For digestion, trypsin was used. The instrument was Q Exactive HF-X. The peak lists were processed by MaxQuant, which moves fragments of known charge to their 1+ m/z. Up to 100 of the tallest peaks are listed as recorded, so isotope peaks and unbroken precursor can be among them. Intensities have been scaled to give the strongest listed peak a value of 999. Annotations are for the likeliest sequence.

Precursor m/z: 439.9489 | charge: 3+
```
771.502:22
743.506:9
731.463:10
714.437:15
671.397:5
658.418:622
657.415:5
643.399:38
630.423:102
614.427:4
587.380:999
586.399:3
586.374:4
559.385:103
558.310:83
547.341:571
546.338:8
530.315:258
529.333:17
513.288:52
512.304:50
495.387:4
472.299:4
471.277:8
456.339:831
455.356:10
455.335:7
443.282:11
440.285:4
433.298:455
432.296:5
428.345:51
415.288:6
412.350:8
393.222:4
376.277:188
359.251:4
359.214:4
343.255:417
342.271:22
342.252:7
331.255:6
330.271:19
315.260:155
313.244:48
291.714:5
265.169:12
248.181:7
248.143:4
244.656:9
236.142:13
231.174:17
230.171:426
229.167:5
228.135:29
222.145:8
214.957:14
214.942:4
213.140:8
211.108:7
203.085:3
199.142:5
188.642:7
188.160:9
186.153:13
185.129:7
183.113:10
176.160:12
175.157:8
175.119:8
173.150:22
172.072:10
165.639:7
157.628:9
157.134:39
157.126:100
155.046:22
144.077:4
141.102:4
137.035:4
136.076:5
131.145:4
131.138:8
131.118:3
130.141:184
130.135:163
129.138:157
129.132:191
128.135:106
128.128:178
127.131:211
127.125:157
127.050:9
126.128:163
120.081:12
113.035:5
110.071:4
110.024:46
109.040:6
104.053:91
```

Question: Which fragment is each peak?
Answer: 104.05 imm(M); 126.13 tag reporter; 127.13 tag reporter; 127.13 tag reporter; 128.13 tag reporter; 128.14 tag reporter; 129.13 tag reporter; 129.14 tag reporter; 130.14 tag reporter; 130.14 tag reporter; 131.14 tag reporter; 131.15 tag reporter; 144.08 int NG-CO; 157.13 int AI-CO; 172.07 int NG; 185.13 int AI; 188.64 y1(2+); 203.09 int MA; 228.14 int IN; 230.17 tag ion; 231.17 tag ion iso1; 315.26 a1; 343.26 b1; 359.25 y1-NH3; 376.28 y1; 415.29 y2-H2O; 428.35 a2; 433.30 y2; 456.34 b2; 529.33 y3-H2O; 530.32 y3-NH3; 547.34 y3; 559.39 a3; 587.38 b3; 630.42 a4; 643.40 y4-NH3; 658.42 b4; 714.44 y5-NH3; 731.46 y5; 743.51 a5; 771.50 b5

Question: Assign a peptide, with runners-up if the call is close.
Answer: {"(tmt)-ILMAINGK(tmt)": "99%"}

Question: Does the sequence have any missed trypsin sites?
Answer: No.

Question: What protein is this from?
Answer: Membrane-associated progesterone receptor component 1 (PGRMC1, O00264), residues 89 to 96.

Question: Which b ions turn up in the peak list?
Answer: b1, b2, b3, b4 and b5.

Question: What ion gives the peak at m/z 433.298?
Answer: mz=433.298; ion=y2; description=the last 2 residues (GK), charge 1+